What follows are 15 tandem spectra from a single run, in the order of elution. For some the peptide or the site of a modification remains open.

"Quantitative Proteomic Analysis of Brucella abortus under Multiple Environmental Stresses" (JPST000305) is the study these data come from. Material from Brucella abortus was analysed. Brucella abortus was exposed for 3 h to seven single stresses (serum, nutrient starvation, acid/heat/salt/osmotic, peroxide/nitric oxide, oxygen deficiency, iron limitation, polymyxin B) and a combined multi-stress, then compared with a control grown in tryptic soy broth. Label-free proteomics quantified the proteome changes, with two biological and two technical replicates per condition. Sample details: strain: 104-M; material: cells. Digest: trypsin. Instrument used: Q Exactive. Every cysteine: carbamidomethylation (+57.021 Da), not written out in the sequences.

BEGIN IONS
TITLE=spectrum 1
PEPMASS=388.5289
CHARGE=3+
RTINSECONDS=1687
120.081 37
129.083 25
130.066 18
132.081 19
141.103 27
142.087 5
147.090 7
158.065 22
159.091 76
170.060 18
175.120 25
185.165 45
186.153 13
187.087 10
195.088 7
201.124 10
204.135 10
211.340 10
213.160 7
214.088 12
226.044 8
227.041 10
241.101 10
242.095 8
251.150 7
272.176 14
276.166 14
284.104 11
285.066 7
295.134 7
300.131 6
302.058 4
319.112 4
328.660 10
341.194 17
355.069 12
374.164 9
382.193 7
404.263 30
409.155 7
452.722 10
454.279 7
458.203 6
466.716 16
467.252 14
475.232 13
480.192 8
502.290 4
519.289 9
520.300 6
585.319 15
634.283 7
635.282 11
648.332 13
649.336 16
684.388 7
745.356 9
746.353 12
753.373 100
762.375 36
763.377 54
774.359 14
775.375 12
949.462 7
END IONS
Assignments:
y2 +GK	204.14
y3 +H	341.19
y4 +L	454.28
y5 +M	585.32
y6 +V	684.39
b3 +FM(ox)N	409.16
b4 +A	480.19
F immonium	120.08
Peptide matches:
1. FM(ox)NAVMLHGK - highly likely
Modified residues: oxidation on M2
Stretches of unproven order: F1-N3, G9-K10
Another precursor seems to contribute: VLWNEDTRK, charge 3, m/z 387.54; its peaks: b2 213.16, y3 404.26, y4 519.29, y5 648.33, y6 762.38

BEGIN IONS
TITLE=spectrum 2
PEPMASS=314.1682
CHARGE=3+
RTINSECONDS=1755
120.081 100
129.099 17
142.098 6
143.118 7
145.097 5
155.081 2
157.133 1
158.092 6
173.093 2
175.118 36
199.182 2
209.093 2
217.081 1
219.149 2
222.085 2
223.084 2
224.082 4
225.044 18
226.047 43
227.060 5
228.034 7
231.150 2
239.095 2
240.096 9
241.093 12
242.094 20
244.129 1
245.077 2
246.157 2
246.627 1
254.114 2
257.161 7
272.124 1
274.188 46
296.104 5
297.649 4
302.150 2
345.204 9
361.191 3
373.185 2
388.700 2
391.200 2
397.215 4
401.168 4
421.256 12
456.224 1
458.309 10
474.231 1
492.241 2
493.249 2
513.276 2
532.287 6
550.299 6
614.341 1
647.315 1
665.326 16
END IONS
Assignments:
y1 +R	175.12
y2 +V	274.19
y3 +F	421.26
y4 +E	550.30
y5 +D	665.33
y6++ +K	397.22
b3 +FKD	391.20
y1-NH3	158.09
y2-NH3	257.16
y4-H2O	532.29
y5-H2O	647.32
y6-NH3++	388.70
b3-H2O	373.19
internal-DE-CO	217.08
internal-KD	244.13
internal-DE	245.08
F immonium	120.08
Peptide matches:
1. FKDEFVR - almost certain
Modified residues: none
Stretches of unproven order: none

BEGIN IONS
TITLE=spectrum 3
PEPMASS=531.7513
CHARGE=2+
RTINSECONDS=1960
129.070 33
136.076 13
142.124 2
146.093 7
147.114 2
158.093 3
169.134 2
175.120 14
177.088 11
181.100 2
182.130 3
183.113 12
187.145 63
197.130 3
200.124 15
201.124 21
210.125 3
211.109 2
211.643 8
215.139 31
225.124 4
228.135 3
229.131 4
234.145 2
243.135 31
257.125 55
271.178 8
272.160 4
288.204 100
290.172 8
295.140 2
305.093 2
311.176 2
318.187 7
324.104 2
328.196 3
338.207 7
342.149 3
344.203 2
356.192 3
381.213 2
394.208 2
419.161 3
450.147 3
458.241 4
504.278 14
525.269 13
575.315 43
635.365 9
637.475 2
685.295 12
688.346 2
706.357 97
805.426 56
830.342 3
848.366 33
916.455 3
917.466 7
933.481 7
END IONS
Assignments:
y1 +K	147.11
y2 +S	234.15
y3 +F	381.21
y5 +GS	525.27
y6 +C	685.30
y7 +Y	848.37
b2 +TI	215.14
y7-H2O	830.34
b2-H2O	197.13
a2	187.15
internal-CGS	305.09
Y immonium	136.08
Peptide matches:
1. TIYCGSFSK - almost certain
Modified residues: only the fixed ones
Stretches of unproven order: T1-I2, G5-S6
Another precursor seems to contribute: GAQVMATDLR, charge 2, m/z 531.28; its peaks: y1 175.12, b3 257.13, y2 288.20, b4 356.19, y4 504.28, y5 575.32, y6 706.36, y7 805.43, y8 933.48

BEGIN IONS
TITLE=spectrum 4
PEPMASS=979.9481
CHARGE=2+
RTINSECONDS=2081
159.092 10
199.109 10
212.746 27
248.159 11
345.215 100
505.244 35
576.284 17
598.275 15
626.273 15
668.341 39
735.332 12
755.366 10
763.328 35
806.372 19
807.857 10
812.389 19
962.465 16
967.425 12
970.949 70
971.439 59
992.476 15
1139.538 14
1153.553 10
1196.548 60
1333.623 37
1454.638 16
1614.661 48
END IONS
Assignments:
y2 +TK	248.16
y3 +P	345.22
y4 +C	505.24
y5 +A	576.28
y7 +TE	806.37
y9 +SV	992.48
y10 +F	1139.54
y11 +G	1196.55
y12 +H	1333.62
b6	626.27
b7 +H	763.33
b9 +GF	967.43
b14	1454.64
b15 +C	1614.66
b15++	807.86
a6	598.28
a7	735.33
parent-H2O++	970.95
parent-NH3++	971.44
internal-PT	199.11
W immonium	159.09
Peptide matches:
1. TGWSGHHGFSVTEACPTK - almost certain
Modified residues: only the fixed ones
Stretches of unproven order: T1-H6, S10-V11, T12-E13, T17-K18

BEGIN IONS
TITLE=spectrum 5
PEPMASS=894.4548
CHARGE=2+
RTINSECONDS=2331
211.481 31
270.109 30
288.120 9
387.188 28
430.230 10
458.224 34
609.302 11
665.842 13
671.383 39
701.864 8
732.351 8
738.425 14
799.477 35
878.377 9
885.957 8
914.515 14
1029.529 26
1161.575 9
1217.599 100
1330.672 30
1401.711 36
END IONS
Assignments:
y6	671.38
y7 +K	799.48
y8 +D	914.52
y9 +D	1029.53
y11 +GM	1217.60
y11++	609.30
y12 +I	1330.67
y12++	665.84
y13 +A	1401.71
b3 +ASE	288.12
b4 +V	387.19
b5 +A	458.22
b3-H2O	270.11
a5	430.23
Peptide matches:
1. ASEVAIGMDDKPSQALR - almost certain
Modified residues: none
Stretches of unproven order: A1-E3, G7-M8, P12-R17

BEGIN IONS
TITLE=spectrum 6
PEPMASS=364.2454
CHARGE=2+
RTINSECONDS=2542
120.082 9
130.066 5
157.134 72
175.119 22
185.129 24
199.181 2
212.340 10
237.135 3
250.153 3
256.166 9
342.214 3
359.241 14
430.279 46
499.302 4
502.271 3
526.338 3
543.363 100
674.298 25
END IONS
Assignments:
y1 +R	175.12
y3 +AL	359.24
y4 +A	430.28
y5 +L	543.36
b2 +AI	185.13
y3-NH3	342.21
y5-NH3	526.34
a2	157.13
internal-LAA	256.17
Peptide matches:
1. AILAALR - almost certain
Modified residues: none
Stretches of unproven order: A1-I2, A5-L6

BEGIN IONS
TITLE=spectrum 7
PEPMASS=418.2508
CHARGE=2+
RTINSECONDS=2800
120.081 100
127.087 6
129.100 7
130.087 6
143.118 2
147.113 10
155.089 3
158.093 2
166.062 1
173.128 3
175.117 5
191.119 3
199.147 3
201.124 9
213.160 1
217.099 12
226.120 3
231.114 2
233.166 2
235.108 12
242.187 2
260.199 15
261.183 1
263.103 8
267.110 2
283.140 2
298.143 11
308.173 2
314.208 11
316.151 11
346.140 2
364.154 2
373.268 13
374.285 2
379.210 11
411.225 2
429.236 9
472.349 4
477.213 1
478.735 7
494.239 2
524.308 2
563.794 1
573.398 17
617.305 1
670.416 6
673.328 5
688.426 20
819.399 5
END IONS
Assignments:
y1 +K	147.11
y2 +L	260.20
y4 +VL	472.35
y5 +T	573.40
y6 +D	688.43
b2 +FD	263.10
b3 +T	364.15
y1-NH3	130.09
y2-H2O	242.19
y6-H2O	670.42
b3-H2O	346.14
a2	235.11
internal-TV-CO	173.13
internal-TV	201.12
internal-VL	213.16
internal-DTV-H2O	298.14
internal-TVL	314.21
internal-DTV	316.15
internal-DTVL	429.24
F immonium	120.08
Peptide matches:
1. FDTVLLK - almost certain
Modified residues: none
Stretches of unproven order: V4-L5

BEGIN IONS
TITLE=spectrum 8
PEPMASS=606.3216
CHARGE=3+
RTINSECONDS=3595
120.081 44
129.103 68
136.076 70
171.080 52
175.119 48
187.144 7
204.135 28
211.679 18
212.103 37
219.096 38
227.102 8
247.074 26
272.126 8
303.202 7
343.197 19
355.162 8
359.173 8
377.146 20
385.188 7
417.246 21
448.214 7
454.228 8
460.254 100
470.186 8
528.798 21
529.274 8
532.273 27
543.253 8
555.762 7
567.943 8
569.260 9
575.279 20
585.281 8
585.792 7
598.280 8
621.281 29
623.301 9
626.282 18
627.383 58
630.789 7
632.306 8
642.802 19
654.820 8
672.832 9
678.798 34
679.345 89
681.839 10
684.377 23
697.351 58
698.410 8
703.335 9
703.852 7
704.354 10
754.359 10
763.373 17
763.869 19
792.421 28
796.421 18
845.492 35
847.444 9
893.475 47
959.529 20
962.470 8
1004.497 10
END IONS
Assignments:
y2 +GK	204.14
y3 +V	303.20
y4 +N	417.25
y5 +D	532.27
y6 +F	679.35
y7 +L	792.42
y8 +T	893.48
b3 +VKD	343.20
b7	697.35
b8 +V	796.42
y1-H2O	129.10
y9-NH3	1004.50
b9-NH3++	454.23
internal-PEGA	355.16
internal-FDN	377.15
F immonium	120.08
Peptide matches:
1. VKDPEGAVQTLFDNVGK - almost certain
Modified residues: none
Stretches of unproven order: V1-D3, P4-A7, G16-K17

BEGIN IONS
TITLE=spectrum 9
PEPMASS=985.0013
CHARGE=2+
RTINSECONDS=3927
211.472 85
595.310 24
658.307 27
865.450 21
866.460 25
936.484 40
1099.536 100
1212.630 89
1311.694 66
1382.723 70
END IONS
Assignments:
y5	595.31
y8 +GVN	865.45
y9 +A	936.48
y10 +Y	1099.54
y11 +I	1212.63
y12 +V	1311.69
y13 +A	1382.72
b6	658.31
Peptide matches:
1. TEEQVAVIYAGVNGYLDK - highly likely
Modified residues: none
Stretches of unproven order: T1-V5, G11-N13, G14-K18

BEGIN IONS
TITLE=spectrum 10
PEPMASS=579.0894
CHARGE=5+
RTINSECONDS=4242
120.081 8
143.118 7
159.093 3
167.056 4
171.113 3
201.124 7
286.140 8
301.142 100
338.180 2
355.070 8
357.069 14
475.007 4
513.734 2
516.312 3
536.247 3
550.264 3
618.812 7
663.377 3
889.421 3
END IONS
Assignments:
y7	889.42
y8++ +H	513.73
y10++ +PI	618.81
b2 +GL	171.11
b3 +D	286.14
a2	143.12
internal-PDVSH	536.25
F immonium	120.08
Peptide matches:
1. GLDIPDVSHVFNFDVPIHAEDYVHR - about even

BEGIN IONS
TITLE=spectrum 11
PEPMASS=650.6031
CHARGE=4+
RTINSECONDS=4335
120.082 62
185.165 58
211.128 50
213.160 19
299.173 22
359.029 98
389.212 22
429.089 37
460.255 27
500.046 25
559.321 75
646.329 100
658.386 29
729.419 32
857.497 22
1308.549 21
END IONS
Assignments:
y4	389.21
y5 +A	460.26
y6 +V	559.32
y7 +V	658.39
y8 +A	729.42
y9 +Q	857.50
b2 +VL	213.16
a2	185.17
internal-IAN	299.17
F immonium	120.08
Peptide matches:
1. VLAFTAAGGADGAQTIANLQAVVAGNAK - highly likely
Modified residues: none
Stretches of unproven order: V1-L2, A3-L19, G25-K28

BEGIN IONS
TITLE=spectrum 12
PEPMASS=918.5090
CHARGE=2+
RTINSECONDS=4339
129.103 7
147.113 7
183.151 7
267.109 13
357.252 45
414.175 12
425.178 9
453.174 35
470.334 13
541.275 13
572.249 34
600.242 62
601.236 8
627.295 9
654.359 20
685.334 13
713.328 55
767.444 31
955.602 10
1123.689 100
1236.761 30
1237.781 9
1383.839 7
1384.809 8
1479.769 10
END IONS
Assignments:
y1 +K	147.11
y3 +PL	357.25
y4 +L	470.33
y9	955.60
y11 +PA	1123.69
y12 +L	1236.76
y13 +F	1383.84
b4	453.17
b5 +F	600.24
b6 +L	713.33
b12++	627.30
b14 +IL	1479.77
y1-H2O	129.10
a4	425.18
a5	572.25
a6	685.33
internal-EH	267.11
internal-EHF	414.18
internal-PAGPFA	541.28
Peptide matches:
1. ADEHFLPAGPFAILPLK - almost certain
Modified residues: none
Stretches of unproven order: A1-H4, P7-A8, G9-A12, P15-L16

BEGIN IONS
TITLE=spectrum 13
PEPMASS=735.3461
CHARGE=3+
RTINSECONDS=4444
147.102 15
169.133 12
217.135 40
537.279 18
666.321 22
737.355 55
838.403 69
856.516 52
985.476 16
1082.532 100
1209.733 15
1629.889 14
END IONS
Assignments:
y4	537.28
y5 +E	666.32
y6 +A	737.36
y7 +T	838.40
y8 +F	985.48
y9 +P	1082.53
a2	217.14
Peptide matches:
1. LMGFDAVMEQPFTAEFSQR - highly likely
Modified residues: none
Stretches of unproven order: L1-Q10, F16-R19

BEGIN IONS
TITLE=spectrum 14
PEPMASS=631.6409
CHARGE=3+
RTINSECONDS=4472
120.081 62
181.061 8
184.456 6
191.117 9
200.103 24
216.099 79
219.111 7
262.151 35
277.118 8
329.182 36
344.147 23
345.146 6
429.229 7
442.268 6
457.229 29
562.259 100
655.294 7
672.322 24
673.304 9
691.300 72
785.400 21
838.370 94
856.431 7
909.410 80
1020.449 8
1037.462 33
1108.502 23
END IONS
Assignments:
y2 +SR	262.15
y5 +GNE	562.26
y6 +E	691.30
y7 +F	838.37
y8 +A	909.41
y9 +Q	1037.46
y10 +A	1108.50
b2 +SQ	216.10
b3 +L	329.18
b4 +L	442.27
b6 +DD	672.32
b7 +I	785.40
b8 +A	856.43
y9-NH3	1020.45
b6-NH3	655.29
internal-AF-CO	191.12
internal-AQ	200.10
internal-AF	219.11
internal-FE	277.12
internal-LDD	344.15
internal-LLDD	457.23
F immonium	120.08
Peptide matches:
1. SQLLDDIAQAFEGNESR - almost certain
Modified residues: none
Stretches of unproven order: S1-Q2, G13-E15, S16-R17

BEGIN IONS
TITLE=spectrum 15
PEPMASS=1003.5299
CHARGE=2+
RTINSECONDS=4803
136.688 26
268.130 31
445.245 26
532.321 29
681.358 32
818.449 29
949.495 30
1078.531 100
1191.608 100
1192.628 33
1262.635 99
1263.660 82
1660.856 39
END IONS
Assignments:
y4	532.32
y7 +ATN	818.45
y8 +M	949.50
y9 +E	1078.53
y10 +L	1191.61
y11 +A	1262.64
y15	1660.86
Peptide matches:
1. MTLPSTIALEMATNPFLR - highly likely
Modified residues: none
Stretches of unproven order: M1-L3, P4-I7, A12-N14, P15-R18